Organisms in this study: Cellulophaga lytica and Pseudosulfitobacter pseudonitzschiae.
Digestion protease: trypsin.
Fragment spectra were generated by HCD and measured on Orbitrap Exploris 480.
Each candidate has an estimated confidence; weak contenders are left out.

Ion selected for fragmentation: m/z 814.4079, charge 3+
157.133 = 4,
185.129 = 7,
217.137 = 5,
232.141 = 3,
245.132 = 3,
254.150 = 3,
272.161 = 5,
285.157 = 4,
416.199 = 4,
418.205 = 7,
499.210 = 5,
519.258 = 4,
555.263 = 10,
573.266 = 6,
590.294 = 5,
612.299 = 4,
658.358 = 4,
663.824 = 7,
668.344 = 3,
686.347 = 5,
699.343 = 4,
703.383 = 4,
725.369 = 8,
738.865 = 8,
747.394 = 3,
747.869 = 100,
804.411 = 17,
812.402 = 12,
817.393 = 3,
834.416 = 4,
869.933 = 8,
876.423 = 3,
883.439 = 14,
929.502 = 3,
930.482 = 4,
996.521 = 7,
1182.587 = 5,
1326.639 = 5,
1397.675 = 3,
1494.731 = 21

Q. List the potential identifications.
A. LASFGNIMIPAGSGELASGLHGEGR
Confidence in the match: 90%

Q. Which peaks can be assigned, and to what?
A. a2+ (157.13) | b2+ (185.13) | int IM-CO (217.14) | y2+ (232.14) | int IM (245.13) | b3-H2O+ (254.15) | b3+ (272.16) | int GNI (285.16) | int GNIM (416.20) | y4+ (418.21) | y5+ (555.26) | b6-NH3+ (573.27) | b6+ (590.29) | y14++ (663.82) | y6+ (668.34) | b7-NH3+ (686.35) | y15++ (699.34) | b7+ (703.38) | y7+ (725.37) | y16-H2O++ (738.87) | y16++ (747.87) | y17++ (804.41) | y8+ (812.40) | b8-NH3+ (817.39) | b8+ (834.42) | y18++ (869.93) | y9+ (883.44) | b9-NH3+ (930.48) | y10+ (996.52) | y12+ (1182.59) | y14+ (1326.64) | y15+ (1397.68) | y16+ (1494.73)

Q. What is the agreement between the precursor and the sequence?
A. Using the theoretical m/z of 814.4129, one obtains an error of -6.1 ppm.

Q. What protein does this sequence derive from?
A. Coenzyme A biosynthesis bifunctional protein CoaBC (coaBC, F0RF91, Cellulophaga lytica), residues 143 to 167.

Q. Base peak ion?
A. m/z 747.869: y16++, the last 16 residues (PAGSGELASGLHGEGR), charge 2+.